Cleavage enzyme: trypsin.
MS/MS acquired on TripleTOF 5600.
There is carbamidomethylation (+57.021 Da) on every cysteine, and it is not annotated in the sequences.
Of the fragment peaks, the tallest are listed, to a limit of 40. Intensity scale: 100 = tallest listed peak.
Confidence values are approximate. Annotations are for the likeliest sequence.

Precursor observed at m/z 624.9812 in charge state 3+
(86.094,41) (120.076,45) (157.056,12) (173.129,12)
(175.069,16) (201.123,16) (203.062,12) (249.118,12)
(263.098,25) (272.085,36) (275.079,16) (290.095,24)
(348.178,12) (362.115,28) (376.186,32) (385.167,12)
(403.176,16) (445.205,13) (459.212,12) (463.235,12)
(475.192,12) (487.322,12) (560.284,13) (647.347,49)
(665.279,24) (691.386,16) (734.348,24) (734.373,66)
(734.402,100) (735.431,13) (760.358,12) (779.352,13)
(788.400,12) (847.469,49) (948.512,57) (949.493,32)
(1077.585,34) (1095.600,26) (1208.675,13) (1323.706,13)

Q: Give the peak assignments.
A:
86.094	L/I immonium
173.129	int. SL-CO
175.069	a2
201.123	int. SL
272.085	b3-H2O
275.079	int. CN
290.095	b3
376.186	int. LFD
385.167	b4-H2O
403.176	b4
475.192	int. LSCN
487.322	y4
647.347	y5
665.279	b6
734.373	y6
760.358	b7-H2O
847.469	y7
948.512	y8
1077.585	y9-H2O
1095.600	y9
1208.675	y10
1323.706	y11

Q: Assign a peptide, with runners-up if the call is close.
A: DSSLFDIFTLSCNLLK [0.99]

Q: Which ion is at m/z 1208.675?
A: m/z 1208.675 is assigned as y10, that is, the last 10 residues (IFTLSCNLLK), charge 1+.